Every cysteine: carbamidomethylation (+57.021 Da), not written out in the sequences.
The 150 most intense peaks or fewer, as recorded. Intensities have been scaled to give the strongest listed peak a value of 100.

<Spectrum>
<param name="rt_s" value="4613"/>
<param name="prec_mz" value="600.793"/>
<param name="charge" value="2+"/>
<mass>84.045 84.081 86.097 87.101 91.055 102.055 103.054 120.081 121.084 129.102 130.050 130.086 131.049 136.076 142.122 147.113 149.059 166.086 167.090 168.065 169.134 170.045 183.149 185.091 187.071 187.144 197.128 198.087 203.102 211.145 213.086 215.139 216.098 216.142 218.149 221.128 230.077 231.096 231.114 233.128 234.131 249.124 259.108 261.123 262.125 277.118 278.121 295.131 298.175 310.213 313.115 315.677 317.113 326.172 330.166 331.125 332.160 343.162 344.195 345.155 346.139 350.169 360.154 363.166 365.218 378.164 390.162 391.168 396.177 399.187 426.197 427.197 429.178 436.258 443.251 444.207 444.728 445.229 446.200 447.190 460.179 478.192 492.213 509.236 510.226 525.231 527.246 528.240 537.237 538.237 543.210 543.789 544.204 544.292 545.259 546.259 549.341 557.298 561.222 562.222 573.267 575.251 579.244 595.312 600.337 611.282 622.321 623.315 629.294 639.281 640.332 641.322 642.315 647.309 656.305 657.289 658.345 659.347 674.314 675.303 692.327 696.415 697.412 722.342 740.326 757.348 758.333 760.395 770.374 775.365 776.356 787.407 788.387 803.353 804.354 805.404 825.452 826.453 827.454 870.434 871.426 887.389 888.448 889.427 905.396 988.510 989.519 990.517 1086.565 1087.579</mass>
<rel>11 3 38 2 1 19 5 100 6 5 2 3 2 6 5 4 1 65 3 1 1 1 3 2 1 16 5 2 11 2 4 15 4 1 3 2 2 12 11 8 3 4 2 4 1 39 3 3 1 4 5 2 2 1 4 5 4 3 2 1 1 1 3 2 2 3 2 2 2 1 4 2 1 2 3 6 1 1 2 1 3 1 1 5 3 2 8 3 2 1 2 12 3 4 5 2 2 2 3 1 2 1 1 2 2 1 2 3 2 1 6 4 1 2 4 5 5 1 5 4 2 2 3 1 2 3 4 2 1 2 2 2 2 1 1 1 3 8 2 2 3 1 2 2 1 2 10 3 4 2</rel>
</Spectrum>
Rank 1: ITLDNTFTEF (firm)
Chemical formula: C55H81N11O19 | Backbone bonds with an ion: 7 of 9 | Protein: Type IV secretion system putative lipoprotein virB7 (PBR_0329, D8DXY0) | Species: Segatella baroniae | Peptide ends: one end was not made by the enzyme | Order not shown by the fragments: I1-T2, L3-D4
Labelled peaks: 120.08 is immonium F; 166.09 is y1; 277.12 is y2-H2O; 86.10 is immonium L/I; 102.06 is immonium E; 187.14 is a2; 215.14 is b2; 231.10 is internal TE; 231.11 is internal TF-H2O; 203.10 is internal TE-CO; 84.05 is immonium E-H2O; 121.08 is immonium F 13C; 444.21 is internal TLDN; 640.33 is b6-H2O; 331.13 is internal DNT; 313.12 is internal DNT-H2O; 658.35 is b6; 197.13 is b2-H2O; 216.10 is internal NT; 249.12 is internal TF; 332.16 is internal TFT-H2O; 758.33 is y6; 213.09 is internal TE-H2O; 641.32 is b6-NH3; 330.17 is internal TLD; 310.21 is b3-H2O; 167.09 is y1 13C; 278.12 is y2-H2O 13C; 295.13 is y2; 443.25 is b4; 343.16 is internal LDN; 378.16 is y3-H2O; 788.39 is b7-NH3; 396.18 is y3; 87.10 is immonium L/I 13C; 557.30 is b5; 221.13 is internal TF-CO; 787.41 is b7-H2O; 888.45 is b8-H2O; 740.33 is y6-H2O; 230.08 is internal DN; 363.17 is internal NTF; 525.23 is y4-H2O; 198.09 is internal NT-H2O; 889.43 is b8-NH3; 345.16 is internal NTF-H2O; 659.35 is b6 13C; 216.14 is b2 13C; 478.19 is internal DNTF; 805.40 is b7; 350.17 is internal TFT

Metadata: This one is from Segatella baroniae B14. Prevotella bryantii B14 was grown anaerobically with or without monensin (ethanol vehicle control) and sampled over 72 h for label-free proteomics. The design compares monensin-treated and control cultures across time points, with triplicate cultures. Experimental condition: strain: B14; material: cells; medium: M2-B. Proteins were subjected to digestion with trypsin. Peptides were fragmented with HCD and the spectra were recorded on Q Exactive HF.